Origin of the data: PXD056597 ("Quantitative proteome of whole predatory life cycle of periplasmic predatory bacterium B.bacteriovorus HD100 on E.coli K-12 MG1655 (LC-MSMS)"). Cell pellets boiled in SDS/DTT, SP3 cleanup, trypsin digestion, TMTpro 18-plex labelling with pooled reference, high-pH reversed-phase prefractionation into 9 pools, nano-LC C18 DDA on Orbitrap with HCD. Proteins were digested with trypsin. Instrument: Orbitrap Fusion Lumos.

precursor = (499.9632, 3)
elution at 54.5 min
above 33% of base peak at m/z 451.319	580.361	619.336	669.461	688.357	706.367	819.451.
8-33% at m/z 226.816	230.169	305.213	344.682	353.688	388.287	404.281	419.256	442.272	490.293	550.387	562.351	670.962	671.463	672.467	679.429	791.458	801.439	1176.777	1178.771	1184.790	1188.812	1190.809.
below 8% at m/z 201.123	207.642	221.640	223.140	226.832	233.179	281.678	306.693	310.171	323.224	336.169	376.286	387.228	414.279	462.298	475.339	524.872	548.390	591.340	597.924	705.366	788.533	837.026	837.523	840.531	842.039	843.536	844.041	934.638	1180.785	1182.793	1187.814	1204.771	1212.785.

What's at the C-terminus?
K, that is, lysine.

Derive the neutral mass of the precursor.
1496.868 Da, from (m/z − 1.00728) × 3.

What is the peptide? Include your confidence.
[TMTpro]-NAESLVEK[TMTpro] (prob. 0.99)

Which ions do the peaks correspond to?
- internal SL, 201.123
- y2-H2O^2+, 281.678
- cleaved tag, 305.213
- b1, 419.256
- y1, 451.319
- a2, 462.298
- b2, 490.293
- y2-H2O, 562.351
- y2, 580.361
- a3, 591.340
- b3, 619.336
- y3, 679.429
- b4-H2O, 688.357
- b4, 706.367
- a5, 791.458
- b5-H2O, 801.439
- b5, 819.451

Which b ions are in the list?
b1, b2, b3, b4 and b5.

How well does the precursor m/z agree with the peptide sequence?
That is an error of -1.2 ppm, since the calculated m/z is 499.9638.